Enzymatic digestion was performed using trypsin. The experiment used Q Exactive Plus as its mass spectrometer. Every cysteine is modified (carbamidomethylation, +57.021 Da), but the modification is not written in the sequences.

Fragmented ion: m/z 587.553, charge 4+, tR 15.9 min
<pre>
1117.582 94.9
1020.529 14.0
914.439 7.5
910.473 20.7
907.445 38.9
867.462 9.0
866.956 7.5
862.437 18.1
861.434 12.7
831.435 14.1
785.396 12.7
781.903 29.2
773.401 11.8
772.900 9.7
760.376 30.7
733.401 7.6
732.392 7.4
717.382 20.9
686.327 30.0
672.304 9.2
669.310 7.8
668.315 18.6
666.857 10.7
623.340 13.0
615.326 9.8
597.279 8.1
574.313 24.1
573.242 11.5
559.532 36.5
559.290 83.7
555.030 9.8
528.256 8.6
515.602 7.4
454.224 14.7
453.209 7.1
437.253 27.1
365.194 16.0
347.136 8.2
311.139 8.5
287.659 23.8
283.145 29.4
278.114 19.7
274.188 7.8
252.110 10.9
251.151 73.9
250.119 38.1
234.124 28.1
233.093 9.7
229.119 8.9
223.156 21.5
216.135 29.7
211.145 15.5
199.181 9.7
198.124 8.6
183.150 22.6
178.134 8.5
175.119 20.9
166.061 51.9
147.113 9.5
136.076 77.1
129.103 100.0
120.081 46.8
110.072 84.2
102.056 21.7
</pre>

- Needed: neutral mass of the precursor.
  Applying (m/z − 1.00728) × 4 yields 2346.183 Da.

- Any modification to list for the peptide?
  Nope.

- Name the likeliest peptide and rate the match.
  IHNYSAVETSKPLFGEHYVR, probability 0.99

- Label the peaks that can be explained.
  immonium E: 102.06
immonium H: 110.07
immonium F: 120.08
immonium Y: 136.08
y1: 175.12
internal-PL-CO: 183.15
internal-SK-H2O: 198.12
internal-PL: 211.15
internal-SK: 216.14
a2: 223.16
internal-VE: 229.12
internal-NY-CO: 250.12
b2: 251.15
internal-HN: 252.11
y2: 274.19
internal-NY: 278.11
y4 2+: 287.66
b3: 365.19
y3: 437.25
y7 2+: 454.22
b4: 528.26
y9 2+: 559.29
y4: 574.31
b5-H2O: 597.28
y10 2+: 623.34
y11 2+: 666.86
b6-H2O: 668.32
b6: 686.33
y12 2+: 717.38
y6: 760.38
y13-H2O 2+: 772.90
y13-H2O 2+ iso1: 773.40
y13 2+: 781.90
b7: 785.40
y14 2+: 831.44
y15 2+: 866.96
y15 2+ iso1: 867.46
y7: 907.45
y16 2+: 910.47
b8: 914.44
y8: 1020.53
y9: 1117.58

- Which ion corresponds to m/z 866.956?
  The ion at m/z 866.956 is y15 2+, corresponding to the last 15 residues (AVETSKPLFGEHYVR), charge 2+.

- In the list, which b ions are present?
  b2, b3, b4, b6, b7 and b8.

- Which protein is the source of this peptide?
  Hypoxanthine phosphoribosyltransferase (PF3D7_1012400, Q8IJS1), residues 93 to 112.